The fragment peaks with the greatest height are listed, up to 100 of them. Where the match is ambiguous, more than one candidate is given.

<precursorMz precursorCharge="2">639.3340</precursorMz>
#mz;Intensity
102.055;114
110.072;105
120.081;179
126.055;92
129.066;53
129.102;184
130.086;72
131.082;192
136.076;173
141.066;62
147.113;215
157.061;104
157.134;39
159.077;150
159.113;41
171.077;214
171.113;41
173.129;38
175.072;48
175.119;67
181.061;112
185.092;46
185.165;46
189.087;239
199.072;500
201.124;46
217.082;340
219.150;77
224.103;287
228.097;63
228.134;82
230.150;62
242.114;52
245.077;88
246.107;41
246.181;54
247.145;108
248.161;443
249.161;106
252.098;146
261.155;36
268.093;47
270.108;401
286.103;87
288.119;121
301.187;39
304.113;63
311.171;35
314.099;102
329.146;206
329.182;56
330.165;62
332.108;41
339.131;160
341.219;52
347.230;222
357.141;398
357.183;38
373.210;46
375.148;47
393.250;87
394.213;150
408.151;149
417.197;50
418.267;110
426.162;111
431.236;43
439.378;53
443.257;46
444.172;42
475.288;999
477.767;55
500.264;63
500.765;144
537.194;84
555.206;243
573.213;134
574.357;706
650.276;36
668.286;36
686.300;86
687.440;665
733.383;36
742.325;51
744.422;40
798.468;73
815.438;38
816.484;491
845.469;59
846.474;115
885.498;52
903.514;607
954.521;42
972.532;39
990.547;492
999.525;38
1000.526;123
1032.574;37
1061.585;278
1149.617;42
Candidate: ESASSELVGAVTK (almost certain, 99%)
PTMs: none
Elemental formula: C53H92N14O22
Calculated mass: 1276.6511 Da
Precursor mass error: +1.9 ppm
Matched intensity: 67%
Cleavages seen: 11 of 12
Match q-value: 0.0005
Fragment matches:
- 102.055: a1
- 129.066: internal GA
- 129.102: y1-18
- 130.086: y1-17
- 131.082: internal SA-28
- 141.066: internal SA-18
- 147.113: y1
- 157.061: internal SS-18
- 159.077: internal SA
- 171.113: internal AV
- 173.129: internal VT-28
- 175.072: internal SS
- 189.087: a2
- 199.072: b2-18
- 201.124: internal VT
- 217.082: b2
- 228.097: internal SAS-18
- 228.134: internal VGA
- 230.150: y2-18
- 246.107: internal SAS
- 248.161: y2
- 270.108: b3-18
- 286.103: internal SSE-18
- 288.119: b3
- 304.113: internal SSE
- 329.182: internal GAVT
- 330.165: internal SEL
- 341.219: internal LVGA
- 347.230: y3
- 357.141: b4-18
- 375.148: b4
- 417.197: internal SSEL
- 418.267: y4
- 443.257: y9-18^2
- 444.172: b5-18
- 475.288: y5
- 573.213: b6-18
- 574.357: y6
- 686.300: b7-18
- 687.440: y7
- 798.468: y8-18
- 816.484: y8
- 885.498: y9-18
- 903.514: y9
- 972.532: y10-18
- 990.547: y10
- 1061.585: y11

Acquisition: Species listed for the study: Homo sapiens and Burkholderia thailandensis. Recorded for this sample: extract: total lysate (input); fraction: gel band 9. The proteins had been digested by trypsin. MS instrument: Q Exactive.